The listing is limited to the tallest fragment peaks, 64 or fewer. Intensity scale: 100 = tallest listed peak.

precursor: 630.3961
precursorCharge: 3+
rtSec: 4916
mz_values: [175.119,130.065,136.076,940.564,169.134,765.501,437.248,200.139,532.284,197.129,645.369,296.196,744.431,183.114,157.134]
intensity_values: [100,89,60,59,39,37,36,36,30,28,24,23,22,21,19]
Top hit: LRTLPLAIAPVVIGTGAAR [highly likely, 90%]
Chemical formula: C86H153N25O22; Calculated mass: 1888.1622 Da; Mass error: +2.3 ppm; Matched intensity: 58%; Bond coverage: 6 of 18; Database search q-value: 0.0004; Precursor neutral mass: 1888.166 Da; Stretches of unproven order: L1-A7, I8-A9, P10-V11, G14-A18
Assignments: 175.119: y1; 940.564: y10; 169.134: PV-CO internal; 765.501: b7; 532.284: y6; 197.129: PV internal; 645.369: y7; 296.196: PVV internal; 744.431: y8

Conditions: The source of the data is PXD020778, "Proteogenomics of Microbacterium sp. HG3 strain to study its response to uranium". The sample is from Microbacterium sp. Proteins were separated by SDS-PAGE, gel bands were excised and digested with trypsin, and peptides were analysed by nanoLC-MS/MS with a 180-min gradient on a Q Exactive HF. Experimental condition: strain: HG3. Digestion enzyme: trypsin. Recorded on Q Exactive HF.